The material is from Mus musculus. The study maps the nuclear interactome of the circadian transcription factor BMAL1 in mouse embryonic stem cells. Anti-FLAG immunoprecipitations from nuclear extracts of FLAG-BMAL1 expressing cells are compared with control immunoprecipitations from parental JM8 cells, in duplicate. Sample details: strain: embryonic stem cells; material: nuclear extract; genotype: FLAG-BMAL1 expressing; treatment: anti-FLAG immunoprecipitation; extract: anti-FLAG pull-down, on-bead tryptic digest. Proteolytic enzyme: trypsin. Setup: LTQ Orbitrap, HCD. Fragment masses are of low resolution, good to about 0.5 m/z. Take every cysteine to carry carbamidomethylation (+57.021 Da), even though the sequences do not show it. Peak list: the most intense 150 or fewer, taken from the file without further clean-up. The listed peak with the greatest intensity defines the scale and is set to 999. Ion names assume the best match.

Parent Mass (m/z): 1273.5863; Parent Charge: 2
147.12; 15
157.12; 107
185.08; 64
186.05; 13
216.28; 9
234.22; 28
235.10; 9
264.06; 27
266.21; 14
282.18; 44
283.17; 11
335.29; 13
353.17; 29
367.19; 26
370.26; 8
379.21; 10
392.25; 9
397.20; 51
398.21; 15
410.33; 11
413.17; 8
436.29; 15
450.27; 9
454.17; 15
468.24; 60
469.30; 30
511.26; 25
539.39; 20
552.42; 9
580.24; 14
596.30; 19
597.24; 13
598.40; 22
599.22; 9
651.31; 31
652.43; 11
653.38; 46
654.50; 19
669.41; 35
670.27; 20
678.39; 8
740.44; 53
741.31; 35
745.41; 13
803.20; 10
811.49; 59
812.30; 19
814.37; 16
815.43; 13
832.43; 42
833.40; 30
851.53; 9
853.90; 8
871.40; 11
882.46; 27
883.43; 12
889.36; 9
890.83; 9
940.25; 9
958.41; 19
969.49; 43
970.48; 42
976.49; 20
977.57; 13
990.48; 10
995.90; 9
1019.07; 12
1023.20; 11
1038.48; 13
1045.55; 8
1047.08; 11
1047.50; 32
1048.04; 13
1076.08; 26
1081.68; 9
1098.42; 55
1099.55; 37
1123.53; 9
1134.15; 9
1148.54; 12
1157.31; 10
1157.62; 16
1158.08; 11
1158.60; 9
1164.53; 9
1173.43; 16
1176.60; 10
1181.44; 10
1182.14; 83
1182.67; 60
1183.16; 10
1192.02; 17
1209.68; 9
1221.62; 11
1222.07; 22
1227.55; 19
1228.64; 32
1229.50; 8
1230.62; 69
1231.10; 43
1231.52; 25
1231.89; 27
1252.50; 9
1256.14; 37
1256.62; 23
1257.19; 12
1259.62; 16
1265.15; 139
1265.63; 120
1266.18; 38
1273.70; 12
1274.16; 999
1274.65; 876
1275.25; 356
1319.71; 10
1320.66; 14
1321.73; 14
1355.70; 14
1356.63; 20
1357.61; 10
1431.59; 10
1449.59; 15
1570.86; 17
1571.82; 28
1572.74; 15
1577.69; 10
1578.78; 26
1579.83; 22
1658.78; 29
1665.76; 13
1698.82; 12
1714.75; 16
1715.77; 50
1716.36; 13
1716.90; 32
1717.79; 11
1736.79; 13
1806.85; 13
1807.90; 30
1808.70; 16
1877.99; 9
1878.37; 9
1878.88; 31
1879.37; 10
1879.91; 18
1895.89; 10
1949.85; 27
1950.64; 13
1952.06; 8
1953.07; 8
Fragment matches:
* 147.12 = y1
* 157.12 = a2
* 185.08 = b2
* 216.28 = y2-H2O
* 234.22 = y2
* 264.06 = b3-H2O
* 282.18 = b3
* 335.29 = b4-H2O
* 353.17 = b4
* 379.21 = y3-H2O
* 397.20 = y3
* 398.21 = y3 M+1
* 436.29 = b5-H2O
* 450.27 = y4-H2O
* 454.17 = b5
* 468.24 = y4
* 511.26 = b6
* 539.39 = y5
* 580.24 = b7-H2O
* 596.30 = y6
* 598.40 = b7
* 599.22 = b7 M+1
* 651.31 = b8-H2O
* 652.43 = b8-H2O M+1
* 653.38 = y7
* 654.50 = y7 M+1
* 669.41 = b8
* 670.27 = b8 M+1
* 678.39 = y14++
* 740.44 = y8
* 811.49 = y9
* 812.30 = y9 M+1
* 814.37 = b9-H2O
* 832.43 = b9
* 871.40 = b10-H2O
* 882.46 = y10
* 883.43 = y10 M+1
* 889.36 = b10
* 958.41 = b11-H2O
* 969.49 = y11
* 976.49 = b11
* 977.57 = b11 M+1
* 1045.55 = b12-H2O
* 1047.08 = y22++
* 1098.42 = y12
* 1099.55 = y12 M+1
* 1209.68 = y13-H2O
* 1227.55 = y13
* 1319.71 = b14
* 1355.70 = y14
* 1431.59 = b15-NH3
* 1570.86 = y16
* 1577.69 = b16
* 1714.75 = y18
* 1806.85 = b19
* 1877.99 = y19
Ranking:
* SPPATGSAYGSSQKEESAASGGAAYSK (99%)
Modifications: none | Mass error: +0.5 ppm | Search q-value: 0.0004 | Source protein: Thyroid hormone receptor-associated protein 3 (Thrap3, Q569Z6) | Position in protein: 320-346 | Taxon: Mus musculus